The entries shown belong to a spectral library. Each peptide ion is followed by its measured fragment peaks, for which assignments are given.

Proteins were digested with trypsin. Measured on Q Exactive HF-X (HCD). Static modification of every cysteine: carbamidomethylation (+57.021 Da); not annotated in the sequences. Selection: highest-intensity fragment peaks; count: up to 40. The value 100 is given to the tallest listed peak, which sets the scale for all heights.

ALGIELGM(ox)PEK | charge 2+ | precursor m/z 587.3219
(110.07, 13)
(120.08, 11)
(129.10, 16) <y1-H2O>
(132.08, 11)
(136.08, 29)
(143.05, 12)
(143.12, 37) <internal LG-CO>
(147.11, 14) <y1>
(157.14, 100) <a2>
(171.12, 15) <internal LG>
(175.12, 13)
(185.13, 47) <b2>
(187.09, 8)
(223.11, 15)
(228.14, 16)
(235.15, 8)
(242.15, 51) <b3>
(261.16, 8)
(263.14, 7)
(274.12, 37)
(300.16, 10) <internal GIE>
(302.12, 12)
(327.24, 22)
(341.22, 11)
(373.21, 42) <y3>
(401.29, 10)
(513.28, 8) <y5-CH4SO>
(549.76, 8)
(577.27, 30) <y5>
(579.33, 7)
(581.28, 10)
(626.36, 10) <y6-CH4SO>
(690.36, 28) <y6>
(755.40, 22) <y7-CH4SO>
(801.39, 10) <y7-H2O>
(819.40, 47) <y7>
(925.51, 31) <y9-CH4SO>
(932.49, 7) <y8>
(961.44, 8)
(989.51, 48) <y9>
Estimated probability: 99%

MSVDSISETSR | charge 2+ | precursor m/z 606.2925
(104.05, 38) <M immonium>
(110.07, 8)
(129.10, 31)
(136.08, 43)
(146.07, 21)
(147.11, 16)
(157.14, 9)
(159.12, 12) <internal SV-CO>
(175.12, 13) <y1>
(187.11, 13) <internal SV>
(191.09, 37) <a2>
(201.07, 26) <b2-H2O>
(215.11, 8) <internal VD>
(219.08, 47) <b2>
(226.12, 8)
(235.15, 57)
(261.16, 17)
(263.14, 26)
(288.21, 19)
(300.14, 31) <b3-H2O>
(302.14, 15) <internal SVD>
(363.20, 12) <y3>
(433.18, 10) <b4>
(492.25, 11) <y4>
(574.86, 21)
(579.28, 79) <y5>
(588.30, 17)
(692.37, 26) <y6>
(726.39, 14)
(734.34, 11)
(779.40, 56) <y7>
(839.47, 16)
(849.37, 26) <b8>
(876.42, 8) <y8-H2O>
(894.43, 100) <y8>
(912.47, 8)
(948.44, 31)
(952.56, 18)
(993.50, 45) <y9>
(1080.53, 39) <y10>
Estimated probability: 99%

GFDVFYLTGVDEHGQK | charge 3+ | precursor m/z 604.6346
(104.05, 8)
(120.08, 100) <F immonium>
(129.10, 10) <y1-H2O>
(136.08, 22) <Y immonium>
(147.12, 9) <y1>
(173.13, 72)
(175.12, 9)
(177.10, 99) <a2>
(187.11, 21) <internal DV-CO>
(201.13, 33)
(204.14, 17)
(205.10, 36) <b2>
(215.11, 12) <internal DV>
(249.16, 13)
(283.15, 33) <internal FY-CO>
(304.14, 12)
(311.14, 28) <internal FY>
(320.13, 54) <b3>
(362.17, 21) <internal FDV>
(374.25, 12)
(443.75, 10)
(469.26, 10) <y4>
(472.77, 10)
(485.74, 12) <y9++>
(504.77, 24)
(542.28, 10) <y10++>
(574.36, 13)
(598.30, 9) <y5>
(697.35, 9) <y12++>
(705.41, 18)
(713.33, 16) <y6>
(721.40, 10)
(861.50, 17)
(869.42, 32) <y8>
(877.49, 19)
(886.49, 10)
(944.54, 11)
(970.47, 49) <y9>
(1008.54, 31)
(1083.56, 23) <y10>
Estimated probability: 98%

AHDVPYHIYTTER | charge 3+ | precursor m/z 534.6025
(110.07, 100) <H immonium>
(136.08, 7) <Y immonium>
(136.09, 7)
(166.06, 12)
(171.11, 4)
(175.12, 14) <y1>
(181.11, 19) <a2>
(187.11, 11)
(192.08, 19)
(199.11, 5)
(209.11, 51) <b2>
(223.16, 5) <internal HI-CO>
(233.13, 6)
(251.15, 5) <internal HI>
(253.10, 6) <internal HD>
(306.12, 4) <b3-H2O>
(324.13, 15) <b3>
(352.17, 4) <internal HDV>
(375.18, 12)
(396.70, 11)
(398.19, 8) <internal PYH>
(410.70, 25) <b7++>
(423.20, 21) <b4>
(435.25, 4)
(460.24, 19) <y7++>
(506.26, 19) <y4>
(510.92, 16) <y12+++>
(520.26, 4) <b5>
(541.77, 5) <y8++>
(590.30, 29) <y9++>
(612.29, 10)
(639.84, 6) <y10++>
(669.33, 71) <y5>
(683.32, 24) <b6>
(697.35, 9) <y11++>
(782.42, 43) <y6>
(820.38, 4) <b7>
(869.49, 6)
(919.48, 13) <y7>
(1179.59, 7) <y9>
Estimated probability: 99%